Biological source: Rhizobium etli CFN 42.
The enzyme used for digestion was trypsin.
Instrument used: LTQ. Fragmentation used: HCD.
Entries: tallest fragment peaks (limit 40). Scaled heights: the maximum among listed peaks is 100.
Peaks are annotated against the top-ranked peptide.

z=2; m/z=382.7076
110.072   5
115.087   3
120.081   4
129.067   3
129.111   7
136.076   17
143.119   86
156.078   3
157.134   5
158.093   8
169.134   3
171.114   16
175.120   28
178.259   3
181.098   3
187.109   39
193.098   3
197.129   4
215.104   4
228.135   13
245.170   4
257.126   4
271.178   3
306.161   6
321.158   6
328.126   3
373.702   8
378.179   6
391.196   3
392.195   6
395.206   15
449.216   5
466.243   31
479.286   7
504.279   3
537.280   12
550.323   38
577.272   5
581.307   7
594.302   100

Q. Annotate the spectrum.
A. {"175.120": "y1 +R", "395.206": "y3 +GY", "466.243": "y4 +A", "537.280": "y5 +A", "594.302": "y6 +G", "171.114": "b2 +GL", "228.135": "b3 +G", "158.093": "y1-NH3", "321.158": "y2-NH3", "378.179": "y3-NH3", "449.216": "y4-NH3", "577.272": "y6-NH3", "143.119": "a2", "373.702": "prec-H2O 2+", "129.067": "internal GA", "257.126": "internal GAAG", "136.076": "immonium Y"}

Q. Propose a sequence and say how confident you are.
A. GLGAAGYR
Assignment confidence: 99%

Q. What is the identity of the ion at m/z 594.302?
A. The m/z 594.302 peak is y6, meaning the last 6 residues (GAAGYR), charge 1+.

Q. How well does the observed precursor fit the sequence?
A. The calculated m/z equals 382.7061; accordingly, the error equals +3.9 ppm.

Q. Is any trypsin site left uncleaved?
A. None.